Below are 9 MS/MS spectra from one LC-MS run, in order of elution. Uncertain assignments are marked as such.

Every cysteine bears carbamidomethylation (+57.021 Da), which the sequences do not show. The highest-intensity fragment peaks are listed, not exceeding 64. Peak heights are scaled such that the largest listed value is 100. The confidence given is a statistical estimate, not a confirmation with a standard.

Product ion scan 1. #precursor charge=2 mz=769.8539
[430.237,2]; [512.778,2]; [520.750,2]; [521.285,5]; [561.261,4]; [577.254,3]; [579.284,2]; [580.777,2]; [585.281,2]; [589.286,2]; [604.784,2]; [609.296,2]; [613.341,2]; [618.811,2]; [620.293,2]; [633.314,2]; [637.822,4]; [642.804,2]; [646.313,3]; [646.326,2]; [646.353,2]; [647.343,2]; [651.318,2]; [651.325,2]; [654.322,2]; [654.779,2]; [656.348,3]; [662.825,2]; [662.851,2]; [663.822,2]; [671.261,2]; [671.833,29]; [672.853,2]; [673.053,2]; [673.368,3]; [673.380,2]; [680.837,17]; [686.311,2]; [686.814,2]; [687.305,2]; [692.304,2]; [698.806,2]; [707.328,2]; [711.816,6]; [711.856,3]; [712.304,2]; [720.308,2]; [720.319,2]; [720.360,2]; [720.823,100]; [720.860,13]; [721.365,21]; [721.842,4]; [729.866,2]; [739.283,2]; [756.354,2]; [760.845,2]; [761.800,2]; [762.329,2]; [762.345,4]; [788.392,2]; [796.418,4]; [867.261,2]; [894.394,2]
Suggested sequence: VGSAAPSRS(ph)PSETGR [about even, 40%] or VGSAAPS(ph)RSPSETGR [less likely, 15%] or something else [about even, 45%]
Peaks accounted for (first sequence): 577.254: y10 2+ | 646.313: y6 | 711.816: y14-NH3 2+ | 720.319: y14 2+ | 720.860: precursor-H3PO4 2+ | 721.365: precursor-H3PO4 2+ isotope | 760.845: precursor-H2O 2+

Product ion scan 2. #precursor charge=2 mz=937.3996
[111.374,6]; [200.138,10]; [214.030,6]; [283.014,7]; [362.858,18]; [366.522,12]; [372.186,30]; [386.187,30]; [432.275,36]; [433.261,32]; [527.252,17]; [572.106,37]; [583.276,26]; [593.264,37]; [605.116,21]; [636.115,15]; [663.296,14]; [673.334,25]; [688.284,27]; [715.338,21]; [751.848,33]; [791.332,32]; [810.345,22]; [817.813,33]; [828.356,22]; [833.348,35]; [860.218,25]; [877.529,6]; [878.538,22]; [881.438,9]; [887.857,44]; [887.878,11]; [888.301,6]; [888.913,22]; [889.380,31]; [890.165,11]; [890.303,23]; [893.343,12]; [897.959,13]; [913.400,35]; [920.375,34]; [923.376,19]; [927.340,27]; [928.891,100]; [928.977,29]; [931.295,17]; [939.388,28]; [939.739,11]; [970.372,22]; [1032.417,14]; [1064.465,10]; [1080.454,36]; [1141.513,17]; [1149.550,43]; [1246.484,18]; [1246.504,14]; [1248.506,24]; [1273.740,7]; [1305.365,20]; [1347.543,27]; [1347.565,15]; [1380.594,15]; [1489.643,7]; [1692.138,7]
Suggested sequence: QQQAATSESSQSEAS(ph)VR [less likely, 30%] or QQQAATSES(ph)SQSEASVR [less likely, 25%] or QQQAATSESS(ph)QSEASVR [less likely, 15%] or QQQAATSESSQS(ph)EASVR [less likely, 10%] or something else [less likely, 20%]
Peaks accounted for (first sequence): 527.252: b5 | 715.338: b7 | 913.400: b9-H2O | 928.891: precursor-NH3 2+ | 1246.504: y11 | 1347.543: y12 | 1489.643: y14

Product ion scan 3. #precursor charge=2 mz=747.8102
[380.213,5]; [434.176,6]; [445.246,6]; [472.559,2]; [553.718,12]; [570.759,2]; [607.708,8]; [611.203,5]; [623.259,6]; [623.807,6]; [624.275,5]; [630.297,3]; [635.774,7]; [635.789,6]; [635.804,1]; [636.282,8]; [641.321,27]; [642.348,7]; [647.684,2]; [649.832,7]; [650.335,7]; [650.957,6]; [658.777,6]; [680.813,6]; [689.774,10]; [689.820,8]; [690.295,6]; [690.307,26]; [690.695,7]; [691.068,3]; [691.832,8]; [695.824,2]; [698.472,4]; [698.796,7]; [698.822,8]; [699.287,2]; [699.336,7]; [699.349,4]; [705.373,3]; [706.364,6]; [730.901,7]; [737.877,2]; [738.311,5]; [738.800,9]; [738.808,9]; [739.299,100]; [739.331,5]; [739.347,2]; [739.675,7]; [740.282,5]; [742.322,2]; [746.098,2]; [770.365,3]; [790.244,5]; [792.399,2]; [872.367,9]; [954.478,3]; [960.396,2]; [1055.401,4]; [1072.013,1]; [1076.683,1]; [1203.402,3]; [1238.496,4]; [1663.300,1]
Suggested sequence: QQAS(ph)KS(ph)PYNGVR [highly likely, 85%] or something else [less likely, 15%]
Peaks accounted for: 445.246: y4 | 570.759: y10-H3PO4 2+ | 623.259: b5 | 698.822: precursor-H3PO4 2+ | 705.373: y6 | 738.808: precursor-H2O 2+ | 739.299: precursor-NH3 2+ | 790.244: b6 | 872.367: y7 | 1203.402: b10-H2O | 1238.496: y10

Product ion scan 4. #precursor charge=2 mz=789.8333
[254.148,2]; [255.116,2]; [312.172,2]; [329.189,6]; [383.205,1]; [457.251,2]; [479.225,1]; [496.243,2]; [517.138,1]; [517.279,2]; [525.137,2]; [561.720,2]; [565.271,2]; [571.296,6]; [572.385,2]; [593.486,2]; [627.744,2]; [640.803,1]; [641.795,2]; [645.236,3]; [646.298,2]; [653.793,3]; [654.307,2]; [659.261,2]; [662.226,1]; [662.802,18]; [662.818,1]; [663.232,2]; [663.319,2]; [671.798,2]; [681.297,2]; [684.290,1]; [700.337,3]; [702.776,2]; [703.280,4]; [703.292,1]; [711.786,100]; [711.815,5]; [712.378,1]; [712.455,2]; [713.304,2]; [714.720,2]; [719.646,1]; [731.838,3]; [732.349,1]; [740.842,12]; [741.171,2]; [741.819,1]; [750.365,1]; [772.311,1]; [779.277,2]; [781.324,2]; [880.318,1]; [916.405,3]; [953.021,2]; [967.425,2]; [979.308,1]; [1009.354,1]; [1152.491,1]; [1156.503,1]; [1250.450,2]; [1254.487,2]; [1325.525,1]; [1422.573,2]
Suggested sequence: GVPAGNS(ph)DTEGGQPGR [almost certain, 98%]
Peaks accounted for: 254.148: b3 | 312.172: y3-NH3 | 329.189: y3 | 457.251: y4 | 479.225: b6-NH3 | 496.243: b6 | 565.271: b7-H3PO4 | 571.296: y6 | 627.744: y12 2+ | 645.236: b7-H2O | 662.802: y14-H3PO4 2+ | 700.337: y7 | 702.776: y14-H2O 2+ | 703.280: y14-NH3 2+ | 711.786: y14 2+ | 740.842: precursor-H3PO4 2+ | 781.324: precursor-NH3 2+ | 916.405: y9 | 967.425: b11-H3PO4 | 1152.491: b13-H3PO4 | 1156.503: y12-H3PO4 | 1250.450: b13 | 1254.487: y12 | 1325.525: y13 | 1422.573: y14

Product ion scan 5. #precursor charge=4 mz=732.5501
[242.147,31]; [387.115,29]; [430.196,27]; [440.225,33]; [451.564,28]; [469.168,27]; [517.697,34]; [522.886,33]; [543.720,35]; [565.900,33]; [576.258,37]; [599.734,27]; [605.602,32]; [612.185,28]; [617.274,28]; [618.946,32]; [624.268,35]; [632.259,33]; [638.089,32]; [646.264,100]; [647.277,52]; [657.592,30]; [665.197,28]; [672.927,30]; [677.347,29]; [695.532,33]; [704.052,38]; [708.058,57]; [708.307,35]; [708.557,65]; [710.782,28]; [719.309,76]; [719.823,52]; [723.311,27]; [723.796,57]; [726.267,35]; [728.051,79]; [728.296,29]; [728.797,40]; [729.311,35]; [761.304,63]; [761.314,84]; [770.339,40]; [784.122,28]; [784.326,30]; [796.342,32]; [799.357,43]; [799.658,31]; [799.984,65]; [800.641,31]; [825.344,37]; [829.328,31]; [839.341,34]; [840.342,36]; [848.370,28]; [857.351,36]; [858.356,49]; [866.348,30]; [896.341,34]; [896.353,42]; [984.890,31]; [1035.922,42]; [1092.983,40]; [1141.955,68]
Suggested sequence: LQDSSDPDTGSEEEGSSRLS(ph)PPHS(ph)PR [more likely than not, 80%] or LQDSSDPDTGSEEEGSS(ph)RLSPPHS(ph)PR [less likely, 5%] or something else [less likely, 15%]
Peaks accounted for (first sequence): 242.147: b2 | 469.168: y7 2+ | 522.886: y13 3+ | 565.900: y14 3+ | 646.264: b6 | 647.277: y10 2+ | 708.058: precursor-H3PO4 4+ | 708.307: precursor-H3PO4 4+ isotope | 708.557: precursor-H3PO4 4+ 2nd isotope | 710.782: y12-NH3 2+ | 719.309: y12 2+ | 728.051: precursor-H2O 4+ | 728.296: precursor-NH3 4+ | 761.304: y20 3+ | 770.339: y6 | 799.357: y14-H3PO4 2+ | 799.658: y21 3+ | 839.341: y7-H3PO4 | 840.342: b8-H2O | 858.356: b8 | 984.890: y17 2+

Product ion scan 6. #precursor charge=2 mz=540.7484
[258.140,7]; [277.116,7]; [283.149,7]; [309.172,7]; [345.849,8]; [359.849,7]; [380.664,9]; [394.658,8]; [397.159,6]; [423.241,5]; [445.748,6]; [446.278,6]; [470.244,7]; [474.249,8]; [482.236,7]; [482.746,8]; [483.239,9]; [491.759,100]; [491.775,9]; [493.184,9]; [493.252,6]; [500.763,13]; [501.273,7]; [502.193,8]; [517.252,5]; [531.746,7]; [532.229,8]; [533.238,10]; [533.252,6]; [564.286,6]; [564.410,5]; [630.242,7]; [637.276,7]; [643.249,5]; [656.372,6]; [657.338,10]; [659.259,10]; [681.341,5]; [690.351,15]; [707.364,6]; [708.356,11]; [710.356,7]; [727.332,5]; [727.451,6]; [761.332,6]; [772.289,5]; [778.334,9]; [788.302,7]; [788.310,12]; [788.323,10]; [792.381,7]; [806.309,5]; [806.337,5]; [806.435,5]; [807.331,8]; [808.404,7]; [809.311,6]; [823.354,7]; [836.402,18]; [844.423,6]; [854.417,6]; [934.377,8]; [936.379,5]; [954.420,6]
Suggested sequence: RTS(ph)FSFQK [about even, 60%] or RT(ph)SFSFQK [less likely, 25%] or RTSFS(ph)FQK [less likely, 10%]
Peaks accounted for (first sequence): 258.140: y2-NH3 | 394.658: b6-H2O 2+ | 397.159: a3 | 474.249: b4-H3PO4 | 491.759: precursor-H3PO4 2+ | 531.746: precursor-H2O 2+ | 532.229: precursor-NH3 2+ | 659.259: b5 | 708.356: b6-H3PO4 | 778.334: a6 | 788.310: b6-H2O | 806.309: y6-NH3 | 806.337: b6 | 823.354: y6 | 836.402: b7-H3PO4 | 934.377: b7

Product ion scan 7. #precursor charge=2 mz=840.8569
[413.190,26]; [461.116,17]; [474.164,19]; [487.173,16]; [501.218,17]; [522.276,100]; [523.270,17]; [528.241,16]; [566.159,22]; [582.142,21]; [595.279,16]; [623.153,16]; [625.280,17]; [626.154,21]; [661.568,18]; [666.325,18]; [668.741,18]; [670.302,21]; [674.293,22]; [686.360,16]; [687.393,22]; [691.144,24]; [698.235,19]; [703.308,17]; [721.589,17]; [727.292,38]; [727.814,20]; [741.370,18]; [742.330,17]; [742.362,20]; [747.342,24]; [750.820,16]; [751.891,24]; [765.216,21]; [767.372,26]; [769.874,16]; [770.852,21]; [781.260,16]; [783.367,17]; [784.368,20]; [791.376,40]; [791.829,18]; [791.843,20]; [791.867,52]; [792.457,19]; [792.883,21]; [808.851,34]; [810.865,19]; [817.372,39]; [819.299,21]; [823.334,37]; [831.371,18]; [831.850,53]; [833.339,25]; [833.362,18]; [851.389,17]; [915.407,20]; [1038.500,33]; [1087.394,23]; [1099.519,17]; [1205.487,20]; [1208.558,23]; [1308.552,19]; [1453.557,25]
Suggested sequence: VQM(ox)TS(ph)PSSTGSPMFK [highly likely, 95%]
Peaks accounted for: 522.276: y4 | 666.325: y6 | 727.292: y13 2+ | 742.330: y14-H3PO4 2+ | 767.372: y7 | 791.867: precursor-H3PO4 2+ | 808.851: precursor-CH4SO 2+ | 831.850: precursor-H2O 2+ | 1038.500: y10 | 1205.487: y11 | 1208.558: y12-H3PO4 | 1453.557: y13

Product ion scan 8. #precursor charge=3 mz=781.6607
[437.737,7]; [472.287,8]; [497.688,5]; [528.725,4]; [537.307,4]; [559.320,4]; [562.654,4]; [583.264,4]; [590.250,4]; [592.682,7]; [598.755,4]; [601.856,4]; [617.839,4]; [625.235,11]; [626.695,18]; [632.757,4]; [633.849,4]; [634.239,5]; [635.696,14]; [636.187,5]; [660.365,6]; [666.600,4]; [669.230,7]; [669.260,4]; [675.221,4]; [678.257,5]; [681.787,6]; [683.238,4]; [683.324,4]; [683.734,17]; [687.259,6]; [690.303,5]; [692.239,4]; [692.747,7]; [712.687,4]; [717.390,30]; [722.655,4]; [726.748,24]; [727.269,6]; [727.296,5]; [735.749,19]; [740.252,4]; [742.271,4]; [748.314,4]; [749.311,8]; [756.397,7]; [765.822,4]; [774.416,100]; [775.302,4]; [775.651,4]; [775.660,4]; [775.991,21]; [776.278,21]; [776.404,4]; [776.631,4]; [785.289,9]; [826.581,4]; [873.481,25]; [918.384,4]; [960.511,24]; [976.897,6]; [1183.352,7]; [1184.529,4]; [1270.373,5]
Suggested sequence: RTSS(ph)TCS(ph)NESLSVGGTSVTPR [less likely, 20%] or RTS(ph)STCS(ph)NESLSVGGTSVTPR [less likely, 15%] or RTS(ph)S(ph)TCSNESLSVGGTSVTPR [less likely, 10%] or RTSST(ph)CS(ph)NESLSVGGTSVTPR [less likely, 10%] or something else [about even, 45%]
Peaks accounted for (first sequence): 472.287: y4 | 537.307: y11 2+ | 559.320: y5 | 626.695: b10-H2O 2+ | 635.696: b10 2+ | 660.365: y6 | 683.238: b11-H2O 2+ | 683.734: b11-NH3 2+ | 692.239: b11 2+ | 717.390: y7 | 726.748: b12-H2O 2+ | 735.749: b12 2+ | 756.397: y8-H2O | 774.416: y8 | 775.660: precursor-H2O 3+ | 775.991: precursor-NH3 3+ | 776.278: b13-H2O 2+ | 785.289: b13 2+ | 873.481: y9 | 960.511: y10 | 1183.352: b9 | 1270.373: b10

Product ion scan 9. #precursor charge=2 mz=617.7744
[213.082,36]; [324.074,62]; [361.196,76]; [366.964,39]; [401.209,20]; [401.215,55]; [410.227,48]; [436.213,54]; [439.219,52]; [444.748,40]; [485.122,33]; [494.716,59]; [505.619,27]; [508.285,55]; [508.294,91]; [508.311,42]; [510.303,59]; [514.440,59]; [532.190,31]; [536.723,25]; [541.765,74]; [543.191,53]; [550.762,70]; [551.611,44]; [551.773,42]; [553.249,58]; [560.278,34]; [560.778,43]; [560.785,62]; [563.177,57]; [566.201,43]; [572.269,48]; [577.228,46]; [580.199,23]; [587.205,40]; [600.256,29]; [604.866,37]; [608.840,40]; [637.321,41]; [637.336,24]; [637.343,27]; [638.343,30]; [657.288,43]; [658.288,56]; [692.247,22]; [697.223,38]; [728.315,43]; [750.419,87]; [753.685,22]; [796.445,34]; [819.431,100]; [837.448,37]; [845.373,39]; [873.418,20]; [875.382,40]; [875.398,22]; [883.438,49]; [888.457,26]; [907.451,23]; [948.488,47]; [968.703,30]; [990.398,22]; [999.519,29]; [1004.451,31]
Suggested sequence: ETS(ph)SLESFVR [more likely than not, 80%] or ETSS(ph)LESFVR [less likely, 10%] or ET(ph)SSLESFVR [less likely, 5%]
Peaks accounted for (first sequence): 410.227: y7-H2O 2+ | 485.122: b4 | 508.285: y4 | 553.249: y9 2+ | 580.199: b5-H2O | 637.336: y5 | 750.419: y6 | 819.431: y7-H2O | 837.448: y7 | 1004.451: y8

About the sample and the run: The analysed material came from Homo sapiens. Sample details: strain: HEK293T; material: cell lysate; extract: TiO2 phosphopeptide enrichment. Enzymatic digestion was performed using trypsin.